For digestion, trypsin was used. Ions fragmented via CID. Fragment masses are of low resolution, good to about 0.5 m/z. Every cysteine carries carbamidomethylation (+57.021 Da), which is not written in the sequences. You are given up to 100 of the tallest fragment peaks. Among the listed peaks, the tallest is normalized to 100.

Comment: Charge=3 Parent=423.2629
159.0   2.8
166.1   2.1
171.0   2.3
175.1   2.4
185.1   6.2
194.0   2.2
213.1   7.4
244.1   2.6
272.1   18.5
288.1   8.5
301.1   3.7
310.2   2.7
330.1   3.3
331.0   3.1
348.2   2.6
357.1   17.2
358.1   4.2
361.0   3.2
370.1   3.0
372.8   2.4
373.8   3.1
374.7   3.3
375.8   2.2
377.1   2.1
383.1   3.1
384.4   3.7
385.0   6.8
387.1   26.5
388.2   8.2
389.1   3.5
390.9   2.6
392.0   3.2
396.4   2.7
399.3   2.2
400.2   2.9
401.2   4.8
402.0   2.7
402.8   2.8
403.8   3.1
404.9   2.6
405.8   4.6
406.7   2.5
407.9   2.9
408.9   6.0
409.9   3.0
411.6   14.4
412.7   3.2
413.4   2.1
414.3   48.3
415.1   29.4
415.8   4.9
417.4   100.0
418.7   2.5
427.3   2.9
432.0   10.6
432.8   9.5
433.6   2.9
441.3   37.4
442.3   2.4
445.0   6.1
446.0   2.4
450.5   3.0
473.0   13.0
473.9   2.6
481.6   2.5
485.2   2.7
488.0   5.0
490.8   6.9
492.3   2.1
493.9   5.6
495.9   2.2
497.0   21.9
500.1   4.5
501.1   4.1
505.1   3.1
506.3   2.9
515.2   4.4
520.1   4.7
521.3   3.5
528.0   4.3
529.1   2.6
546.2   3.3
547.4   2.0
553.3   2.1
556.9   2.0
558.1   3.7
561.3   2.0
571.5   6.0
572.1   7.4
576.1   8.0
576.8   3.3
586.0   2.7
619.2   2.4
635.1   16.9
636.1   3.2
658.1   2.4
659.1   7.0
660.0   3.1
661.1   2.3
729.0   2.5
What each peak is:
175.1  y1 +R
288.1  y2 +I
441.3  b9^2+
387.1  y3 or y7^2+
417.4  prec-H2O^3+
Possible identities:
1) KPVVAGDTLVIR (fairly confident)
Chemical formula: C57H102N16O16 | Theoretical neutral mass: 1266.7660 Da | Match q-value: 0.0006 | Neutral mass: 1266.767 Da